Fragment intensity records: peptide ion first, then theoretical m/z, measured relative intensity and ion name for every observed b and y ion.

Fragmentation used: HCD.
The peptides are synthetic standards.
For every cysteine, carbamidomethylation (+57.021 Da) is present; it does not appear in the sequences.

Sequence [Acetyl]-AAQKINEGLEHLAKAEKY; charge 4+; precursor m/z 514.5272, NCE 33
1088.573 9 = y9; 959.531 32 = y8; 873.463 15 = b16++
871.975 78 = y15++; 822.472 49 = y7; 808.941 46 = b15++
807.928 78 = y14++; 773.423 14 = b14++; 751.386 98 = y13++
709.388 93 = y6; 694.364 28 = y12++; 668.373 19 = b6
648.018 75 = y17+++; 638.351 42 = y5; 629.843 100 = y11++
624.339 19 = y16+++; 601.332 17 = y10++; 582.644 21 = b16+++
581.653 69 = y15+++; 554.330 24 = b5; 544.790 41 = y9++
515.951 10 = b14+++; 510.256 38 = y4; 480.269 82 = y8++
473.253 8 = b13+++; 439.219 16 = y3; 420.231 12 = y11+++
411.740 10 = y7++; 355.198 7 = y6++; 320.515 5 = y8+++
319.679 6 = y5++; 313.151 14 = b3; 310.176 72 = y2
185.092 45 = b2; 182.081 42 = y1

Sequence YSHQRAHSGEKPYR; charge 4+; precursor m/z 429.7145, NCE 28
836.426 5 = y7; 664.845 12 = y11++; 641.308 12 = b11++
577.260 30 = b10++; 518.262 100 = y13+++; 489.252 62 = y12+++
460.225 5 = b12+++; 443.565 28 = y11+++; 435.235 76 = y3
427.874 5 = b11+++; 418.717 12 = y7++; 400.879 6 = y10+++
338.182 11 = y2; 251.103 6 = b2; 218.121 35 = y3++
175.119 18 = y1

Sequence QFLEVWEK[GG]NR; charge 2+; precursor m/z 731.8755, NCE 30
1334.685 3 = y9; 1187.617 40 = y8; 1074.533 47 = y7
945.490 52 = y6; 846.422 100 = y5; 660.342 36 = y4
617.329 3 = b5; 594.312 3 = y8++; 537.770 1 = y7++
531.300 21 = y3; 518.261 9 = b4; 473.249 5 = y6++
423.714 3 = y5++; 389.218 15 = b3; 289.162 8 = y2
276.134 21 = b2; 175.119 4 = y1